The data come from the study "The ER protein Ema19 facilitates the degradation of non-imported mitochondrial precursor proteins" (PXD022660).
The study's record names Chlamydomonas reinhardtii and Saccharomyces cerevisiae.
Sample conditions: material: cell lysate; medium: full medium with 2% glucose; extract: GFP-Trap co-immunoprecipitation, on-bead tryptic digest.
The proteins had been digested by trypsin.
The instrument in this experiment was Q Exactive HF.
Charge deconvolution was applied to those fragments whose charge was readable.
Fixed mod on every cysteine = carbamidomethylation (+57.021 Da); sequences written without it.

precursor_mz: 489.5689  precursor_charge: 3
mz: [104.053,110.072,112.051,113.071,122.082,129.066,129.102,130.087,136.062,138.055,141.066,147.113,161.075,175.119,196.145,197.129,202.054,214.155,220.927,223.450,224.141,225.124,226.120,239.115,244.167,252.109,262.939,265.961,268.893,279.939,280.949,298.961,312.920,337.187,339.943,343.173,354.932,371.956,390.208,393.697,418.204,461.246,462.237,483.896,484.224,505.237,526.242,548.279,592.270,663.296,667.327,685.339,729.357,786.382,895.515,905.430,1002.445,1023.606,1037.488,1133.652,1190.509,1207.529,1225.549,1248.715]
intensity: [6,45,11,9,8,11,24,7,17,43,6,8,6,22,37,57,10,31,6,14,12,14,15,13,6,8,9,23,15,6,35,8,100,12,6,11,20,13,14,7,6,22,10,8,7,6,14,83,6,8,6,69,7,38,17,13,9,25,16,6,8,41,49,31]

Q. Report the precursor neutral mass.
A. The m/z less the proton mass (1.00728), all multiplied by 3, is 1465.685 Da.

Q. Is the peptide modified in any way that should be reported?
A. No modification to report.

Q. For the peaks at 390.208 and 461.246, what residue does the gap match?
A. Measured gap 71.038 versus residue mass 71.037: a match to alanine (A).

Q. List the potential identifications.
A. QLGMNHTHSAQSR - very high

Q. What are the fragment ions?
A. y5 = 548.279; y6 = 685.339; y11 = 1225.549; H immonium = 110.072; y11-H2O = 1207.529; y7 = 786.382; a2 = 214.155; y1 = 175.119; y4 = 461.246; y9 = 1037.488; b5-H2O = 526.242; b2-NH3 = 225.124; y3 = 390.208; y8-H2O = 905.430; int. HT = 239.115; b2-H2O = 224.141; y6²⁺ = 343.173; int. NH = 252.109; prec-NH3³⁺ = 483.896; y7²⁺ = 393.697; y6-H2O = 667.327; M immonium = 104.053